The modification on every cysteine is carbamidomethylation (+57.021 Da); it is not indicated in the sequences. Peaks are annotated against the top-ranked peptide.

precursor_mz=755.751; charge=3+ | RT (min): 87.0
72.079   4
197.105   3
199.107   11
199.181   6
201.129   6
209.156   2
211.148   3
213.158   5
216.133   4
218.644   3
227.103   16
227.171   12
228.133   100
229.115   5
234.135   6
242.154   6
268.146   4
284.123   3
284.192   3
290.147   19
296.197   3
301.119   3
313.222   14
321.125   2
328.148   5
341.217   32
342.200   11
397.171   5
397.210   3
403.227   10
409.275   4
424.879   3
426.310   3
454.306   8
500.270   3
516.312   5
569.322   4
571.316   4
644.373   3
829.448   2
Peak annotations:
228.133: b3
341.217: b4
290.147: y2
227.103: int. PE
313.222: a4
342.200: int. LLD
199.107: int. PE-CO
403.227: y3
454.306: b5
213.158: int. VL
516.312: y4
328.148: int. PET
72.079: Imm-V
569.322: b6
644.373: y5
829.448: y7
Leading candidate: GAVLLDLPETSLAGVANQLLDR 90%
Modified residues: none | Elemental formula: C99H169N27O33 | Calculated mass: 2264.2376 Da | Intensity explained: 72% | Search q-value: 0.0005 | From protein: Anion exchange protein (SLC4A1, A0ABI7ZBZ1) | Residues: 153-174 | Species: Felis catus | Precursor neutral mass: 2264.231 Da | Residues the ladder does not order: G1-V3, L7-V15, A16-N17, D21-R22

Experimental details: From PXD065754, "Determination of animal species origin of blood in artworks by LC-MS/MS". The study identifies species-specific tryptic peptides of blood proteins from seven animal species (cat, cow, dog, goose, hen, human, pig) to determine the animal origin of blood used in artworks. Reference blood samples, model blood coatings and samples from lacquer artworks were digested and analysed by LC-MS/MS. Reference samples were each measured three times. Recorded for this sample: extract: tryptic peptide digest. Enzymatic digestion was performed using trypsin. Analysis was carried out on timsTOF HT.